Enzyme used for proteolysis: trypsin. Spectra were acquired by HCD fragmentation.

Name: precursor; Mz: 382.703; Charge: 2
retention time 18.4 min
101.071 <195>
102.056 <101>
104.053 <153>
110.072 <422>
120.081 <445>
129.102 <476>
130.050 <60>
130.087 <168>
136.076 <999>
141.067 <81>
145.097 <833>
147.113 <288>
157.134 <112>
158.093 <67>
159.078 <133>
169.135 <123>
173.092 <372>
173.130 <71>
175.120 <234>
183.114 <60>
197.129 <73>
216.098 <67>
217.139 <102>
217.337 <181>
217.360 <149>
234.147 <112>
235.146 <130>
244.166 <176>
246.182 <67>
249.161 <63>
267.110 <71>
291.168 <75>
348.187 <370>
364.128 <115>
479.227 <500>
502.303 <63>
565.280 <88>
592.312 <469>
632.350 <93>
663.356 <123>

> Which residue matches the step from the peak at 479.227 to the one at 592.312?
Delta = 113.085; match: leucine or isoleucine (L/I) (residue mass 113.084).

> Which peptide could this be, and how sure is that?
TAIMGGSK
Certainty: almost certain

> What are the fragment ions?
147.113  y1+ +K
234.147  y2+ +S
291.168  y3+ +G
348.187  y4+ +G
479.227  y5+ +M
592.312  y6+ +I
663.356  y7+ +A
173.092  b2+ +TA
129.102  y1-H2O+
130.087  y1-NH3+
145.097  a2+
104.053  M immonium

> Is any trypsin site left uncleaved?
No missed sites.

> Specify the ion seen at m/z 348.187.
That's y4+ at m/z 348.187, in other words the last 4 residues (GGSK), charge 1+.